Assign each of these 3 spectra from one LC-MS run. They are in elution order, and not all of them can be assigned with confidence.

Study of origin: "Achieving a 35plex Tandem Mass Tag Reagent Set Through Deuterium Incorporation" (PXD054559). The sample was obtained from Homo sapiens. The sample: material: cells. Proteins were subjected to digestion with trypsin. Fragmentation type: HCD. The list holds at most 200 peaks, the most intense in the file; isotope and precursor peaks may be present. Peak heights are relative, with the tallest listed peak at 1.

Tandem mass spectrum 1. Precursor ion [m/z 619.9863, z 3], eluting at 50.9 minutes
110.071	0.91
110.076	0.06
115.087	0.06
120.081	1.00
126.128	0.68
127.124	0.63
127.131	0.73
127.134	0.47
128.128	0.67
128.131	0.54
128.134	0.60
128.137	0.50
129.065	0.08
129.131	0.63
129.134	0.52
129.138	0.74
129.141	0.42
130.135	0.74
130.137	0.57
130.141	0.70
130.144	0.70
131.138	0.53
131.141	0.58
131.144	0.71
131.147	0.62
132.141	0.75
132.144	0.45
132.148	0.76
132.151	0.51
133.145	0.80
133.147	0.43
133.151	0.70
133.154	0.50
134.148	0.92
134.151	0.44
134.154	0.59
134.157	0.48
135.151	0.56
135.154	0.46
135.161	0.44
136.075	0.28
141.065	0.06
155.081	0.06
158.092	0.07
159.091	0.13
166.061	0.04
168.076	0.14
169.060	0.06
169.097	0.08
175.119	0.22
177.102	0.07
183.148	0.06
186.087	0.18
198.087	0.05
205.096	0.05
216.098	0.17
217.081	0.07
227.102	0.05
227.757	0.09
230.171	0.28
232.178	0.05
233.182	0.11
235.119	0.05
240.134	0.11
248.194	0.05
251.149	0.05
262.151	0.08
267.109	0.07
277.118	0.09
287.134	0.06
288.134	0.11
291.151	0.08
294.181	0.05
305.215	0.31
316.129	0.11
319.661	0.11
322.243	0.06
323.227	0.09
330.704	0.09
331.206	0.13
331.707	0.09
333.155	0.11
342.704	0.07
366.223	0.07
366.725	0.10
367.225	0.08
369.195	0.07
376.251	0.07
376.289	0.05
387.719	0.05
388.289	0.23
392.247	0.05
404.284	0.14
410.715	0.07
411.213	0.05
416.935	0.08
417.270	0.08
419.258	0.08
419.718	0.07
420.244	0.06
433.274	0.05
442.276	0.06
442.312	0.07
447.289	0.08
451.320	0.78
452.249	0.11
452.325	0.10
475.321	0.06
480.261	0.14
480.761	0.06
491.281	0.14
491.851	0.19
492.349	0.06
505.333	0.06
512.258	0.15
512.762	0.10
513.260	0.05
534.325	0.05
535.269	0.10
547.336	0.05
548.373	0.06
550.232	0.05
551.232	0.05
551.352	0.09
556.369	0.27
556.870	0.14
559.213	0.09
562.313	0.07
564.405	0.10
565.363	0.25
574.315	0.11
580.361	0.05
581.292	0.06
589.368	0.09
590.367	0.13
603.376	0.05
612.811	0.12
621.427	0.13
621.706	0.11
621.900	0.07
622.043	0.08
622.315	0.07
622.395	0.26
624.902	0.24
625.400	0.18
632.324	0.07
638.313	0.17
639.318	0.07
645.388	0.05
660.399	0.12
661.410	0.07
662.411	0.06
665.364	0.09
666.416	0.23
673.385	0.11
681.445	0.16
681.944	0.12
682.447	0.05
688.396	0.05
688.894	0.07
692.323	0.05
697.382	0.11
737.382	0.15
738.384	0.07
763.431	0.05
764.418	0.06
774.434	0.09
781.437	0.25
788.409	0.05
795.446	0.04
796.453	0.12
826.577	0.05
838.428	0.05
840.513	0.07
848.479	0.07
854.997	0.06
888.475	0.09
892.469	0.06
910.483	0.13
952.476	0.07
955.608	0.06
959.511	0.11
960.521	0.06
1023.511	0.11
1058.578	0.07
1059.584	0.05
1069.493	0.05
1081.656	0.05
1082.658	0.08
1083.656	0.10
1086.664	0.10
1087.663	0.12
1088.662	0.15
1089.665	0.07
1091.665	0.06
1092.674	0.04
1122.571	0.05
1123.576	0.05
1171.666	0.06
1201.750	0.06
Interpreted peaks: reporter (126.128) | reporter (127.124) | reporter (127.131) | reporter (127.134) | reporter (128.128) | reporter (128.131) | reporter (128.134) | reporter (128.137) | reporter (129.131) | reporter (129.134) | reporter (129.138) | reporter (129.141) | reporter (130.135) | reporter (130.137) | reporter (130.141) | reporter (130.144) | reporter (131.138) | reporter (131.141) | reporter (131.144) | reporter (131.147) | reporter (132.141) | reporter (132.144) | reporter (132.148) | reporter (132.151) | reporter (133.145) | reporter (133.147) | reporter (133.151) | reporter (133.154) | reporter (134.148) | reporter (134.151) | reporter (134.154) | reporter (134.157) | reporter (135.151) | reporter (135.154) | reporter (135.161) | intact tag (305.215) | y4-NH3^2 (410.715) | y4-NH3^2+i (411.213) | y1 (451.320) | b1 (452.249) | y1+i (452.325) | y6^2 (512.258) | y6^2+i (512.762) | y6^2+2i (513.260) | y2 (580.361) | b2 (581.292) | y6 (1023.511)
Call: (+304.21)-M(+15.99)ERPEGC(+57.02)PEK(+304.21) picked at isotope +1 [35%]
Observed mass: 1856.937 Da (M+1 peak)

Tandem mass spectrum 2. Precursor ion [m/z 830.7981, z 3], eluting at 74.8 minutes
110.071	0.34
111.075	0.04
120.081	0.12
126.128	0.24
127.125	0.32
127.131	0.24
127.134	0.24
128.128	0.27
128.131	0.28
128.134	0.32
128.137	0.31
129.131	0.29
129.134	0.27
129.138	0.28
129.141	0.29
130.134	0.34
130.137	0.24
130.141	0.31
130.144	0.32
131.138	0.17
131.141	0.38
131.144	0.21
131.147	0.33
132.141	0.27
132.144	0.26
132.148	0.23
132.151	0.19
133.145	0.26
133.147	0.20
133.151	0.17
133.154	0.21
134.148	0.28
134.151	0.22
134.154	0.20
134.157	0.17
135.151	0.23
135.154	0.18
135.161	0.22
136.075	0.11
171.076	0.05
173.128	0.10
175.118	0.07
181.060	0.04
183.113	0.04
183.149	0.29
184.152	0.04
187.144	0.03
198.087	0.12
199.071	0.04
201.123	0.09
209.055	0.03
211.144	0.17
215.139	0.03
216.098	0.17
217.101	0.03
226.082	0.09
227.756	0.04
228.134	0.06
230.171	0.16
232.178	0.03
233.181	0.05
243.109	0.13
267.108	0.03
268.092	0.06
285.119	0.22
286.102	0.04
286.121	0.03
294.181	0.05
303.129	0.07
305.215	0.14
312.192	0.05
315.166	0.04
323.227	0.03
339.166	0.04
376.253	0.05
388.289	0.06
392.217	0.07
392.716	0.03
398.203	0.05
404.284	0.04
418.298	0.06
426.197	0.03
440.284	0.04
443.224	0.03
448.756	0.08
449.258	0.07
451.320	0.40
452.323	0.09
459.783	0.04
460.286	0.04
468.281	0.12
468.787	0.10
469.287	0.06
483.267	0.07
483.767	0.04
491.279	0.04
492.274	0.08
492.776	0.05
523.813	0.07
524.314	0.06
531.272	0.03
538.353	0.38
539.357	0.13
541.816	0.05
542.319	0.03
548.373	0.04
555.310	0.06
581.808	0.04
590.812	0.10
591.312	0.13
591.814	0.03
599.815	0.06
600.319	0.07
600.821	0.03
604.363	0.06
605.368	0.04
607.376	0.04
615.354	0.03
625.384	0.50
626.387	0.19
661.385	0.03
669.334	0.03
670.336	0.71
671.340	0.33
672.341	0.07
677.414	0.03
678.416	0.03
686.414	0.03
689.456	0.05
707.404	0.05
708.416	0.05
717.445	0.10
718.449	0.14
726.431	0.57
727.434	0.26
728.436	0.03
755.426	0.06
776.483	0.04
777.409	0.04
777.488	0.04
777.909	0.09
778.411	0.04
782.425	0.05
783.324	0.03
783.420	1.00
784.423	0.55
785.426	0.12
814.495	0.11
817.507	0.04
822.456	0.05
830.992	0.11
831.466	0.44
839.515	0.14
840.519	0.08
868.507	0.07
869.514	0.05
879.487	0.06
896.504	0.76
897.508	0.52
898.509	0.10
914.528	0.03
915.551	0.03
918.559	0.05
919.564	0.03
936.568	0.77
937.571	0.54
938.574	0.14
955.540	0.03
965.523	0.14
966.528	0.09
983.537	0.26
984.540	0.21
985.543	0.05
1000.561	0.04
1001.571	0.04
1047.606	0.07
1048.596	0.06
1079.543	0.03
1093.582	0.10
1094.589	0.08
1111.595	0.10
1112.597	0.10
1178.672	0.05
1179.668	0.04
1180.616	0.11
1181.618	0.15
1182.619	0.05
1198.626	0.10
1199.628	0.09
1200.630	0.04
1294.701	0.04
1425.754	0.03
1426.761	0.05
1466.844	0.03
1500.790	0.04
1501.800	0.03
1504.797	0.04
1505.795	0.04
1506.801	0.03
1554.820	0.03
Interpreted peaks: reporter (126.128) | reporter (127.125) | reporter (127.131) | reporter (127.134) | reporter (128.128) | reporter (128.131) | reporter (128.134) | reporter (128.137) | reporter (129.131) | reporter (129.134) | reporter (129.138) | reporter (129.141) | reporter (130.134) | reporter (130.137) | reporter (130.141) | reporter (130.144) | reporter (131.138) | reporter (131.141) | reporter (131.144) | reporter (131.147) | reporter (132.141) | reporter (132.144) | reporter (132.148) | reporter (132.151) | reporter (133.145) | reporter (133.147) | reporter (133.151) | reporter (133.154) | reporter (134.148) | reporter (134.151) | reporter (134.154) | reporter (134.157) | reporter (135.151) | reporter (135.154) | reporter (135.161) | Y immonium (136.075) | int. LS-CO (173.128) | int. LS-H2O (183.113) | int. PL-CO (183.149) | int. PL-CO+i (184.152) | int. LT-CO (187.144) | int. SQ-H2O (198.087) | int. LS (201.123) | int. PL (211.144) | int. LT (215.139) | int. SQ (216.098) | int. SQ+i (217.101) | int. LN (228.134) | int. NQ (243.109) | int. SQS-H2O (285.119) | int. SQS-H2O+i (286.121) | int. PLT-H2O (294.181) | int. SQS (303.129) | intact tag (305.215) | int. PLT (312.192) | int. SLN (315.166) | a1 (440.284) | int. QSLN (443.224) | y1 (451.320) | y1+i (452.323) | y6-H2O^2 (459.783) | y6-H2O^2+i (460.286) | b1 (468.281) | b1+i (469.287) | y7-H2O^2 (523.813) | y7-H2O^2+i (524.314) | y2 (538.353) | y2+i (539.357) | b2 (555.310) | y3-H2O (607.376) | y3 (625.384) | y3+i (626.387) | b3 (670.336) | b3+i (671.340) | b3+2i (672.341) | y4-H2O (708.416) | y4 (726.431) | y4+i (727.434) | y4+2i (728.436) | a4 (755.426) | b4 (783.420) | b4+i (784.423) | b4+2i (785.426) | y5 (839.515) | y5+i (840.519) | a5 (868.507) | a5+i (869.514) | b5 (896.504) | b5+i (897.508) | b5+2i (898.509) | y6-H2O (918.559) | y6-H2O+i (919.564) | y6 (936.568) | y6+i (937.571) | y6+2i (938.574) | a6 (955.540) | b6-H2O (965.523) | b6-H2O+i (966.528) | b6 (983.537) | b6+i (984.540) | b6+2i (985.543) | y7-NH3 (1047.606) | b7-H2O (1093.582) | b7-H2O+i (1094.589) | b7 (1111.595) | b7+i (1112.597) | y8 (1178.672) | y8+i (1179.668) | b8-H2O (1180.616) | b8-H2O+i (1181.618) | b8-H2O+2i (1182.619) | b8 (1198.626) | b8+i (1199.628) | b8+2i (1200.630) | b10 (1425.754) | b10+i (1426.761)
Call: (+304.21)-YSDLLSQSLNQPLTSSK(+304.21) picked at isotope +1 [99%]
Modified residues: a TMTpro tag on the N-terminus and a TMTpro tag on K17
Calculated monoisotopic mass: 2488.3670 Da
Matched intensity: 81%
Observed mass: 2489.372 Da (M+1 peak)
Stretches of unproven order: none

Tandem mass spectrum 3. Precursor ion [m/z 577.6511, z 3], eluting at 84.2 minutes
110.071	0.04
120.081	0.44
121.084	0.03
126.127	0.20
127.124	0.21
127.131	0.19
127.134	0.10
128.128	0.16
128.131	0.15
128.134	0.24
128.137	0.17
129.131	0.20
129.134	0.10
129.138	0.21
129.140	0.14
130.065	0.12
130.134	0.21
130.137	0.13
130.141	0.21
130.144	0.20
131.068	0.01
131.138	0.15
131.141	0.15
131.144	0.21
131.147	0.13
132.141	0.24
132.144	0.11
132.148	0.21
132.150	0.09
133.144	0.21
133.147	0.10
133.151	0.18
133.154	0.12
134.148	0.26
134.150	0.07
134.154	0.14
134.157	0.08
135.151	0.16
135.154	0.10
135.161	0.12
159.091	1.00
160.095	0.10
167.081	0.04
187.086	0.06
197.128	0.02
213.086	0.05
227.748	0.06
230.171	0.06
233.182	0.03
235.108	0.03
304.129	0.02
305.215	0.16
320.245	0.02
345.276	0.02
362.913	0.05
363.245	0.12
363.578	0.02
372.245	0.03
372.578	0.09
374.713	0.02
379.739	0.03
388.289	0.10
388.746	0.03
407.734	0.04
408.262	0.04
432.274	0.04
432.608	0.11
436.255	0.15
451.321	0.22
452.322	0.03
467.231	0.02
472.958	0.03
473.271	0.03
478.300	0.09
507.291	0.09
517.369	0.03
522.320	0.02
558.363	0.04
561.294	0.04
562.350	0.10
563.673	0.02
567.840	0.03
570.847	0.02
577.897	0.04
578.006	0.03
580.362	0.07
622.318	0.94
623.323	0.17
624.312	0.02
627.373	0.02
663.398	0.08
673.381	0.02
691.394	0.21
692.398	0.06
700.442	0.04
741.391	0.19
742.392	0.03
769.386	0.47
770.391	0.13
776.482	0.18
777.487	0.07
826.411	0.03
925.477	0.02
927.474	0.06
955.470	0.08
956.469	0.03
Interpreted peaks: F immonium (120.081) | F immonium+i (121.084) | reporter (126.127) | reporter (127.124) | reporter (127.131) | reporter (127.134) | reporter (128.128) | reporter (128.131) | reporter (128.134) | reporter (128.137) | reporter (129.131) | reporter (129.134) | reporter (129.138) | reporter (129.140) | reporter (130.134) | reporter (130.137) | reporter (130.141) | reporter (130.144) | reporter (131.138) | reporter (131.141) | reporter (131.144) | reporter (131.147) | reporter (132.141) | reporter (132.144) | reporter (132.148) | reporter (132.150) | reporter (133.144) | reporter (133.147) | reporter (133.151) | reporter (133.154) | reporter (134.148) | reporter (134.150) | reporter (134.154) | reporter (134.157) | reporter (135.151) | reporter (135.154) | reporter (135.161) | W immonium (159.091) | W immonium+i (160.095) | int. LT(-18.01) (197.128) | int. T(-18.01)E (213.086) | intact tag (305.215) | y4-H2O^2 (379.739) | y4^2 (388.746) | a1 (408.262) | b1 (436.255) | y1 (451.321) | y1+i (452.322) | y5-NH3^2 (473.271) | b2 (507.291) | y2-H2O (562.350) | y2 (580.362) | b3 (622.318) | b3+i (623.323) | y3 (663.398) | a4 (741.391) | a4+i (742.392) | b4 (769.386) | b4+i (770.391) | y4 (776.482) | y4+i (777.487) | a5 (927.474) | b5 (955.470) | b5+i (956.469)
Call: (+304.21)-MADFWLT(-18.01)EK(+304.21) [90%]
Modified residues: a TMTpro tag on the N-terminus, dehydration on T7 and a TMTpro tag on K9
Calculated monoisotopic mass: 1729.9359 Da
Error: -2.5 ppm
Matched intensity: 84%
Observed mass: 1729.931 Da
Stretches of unproven order: none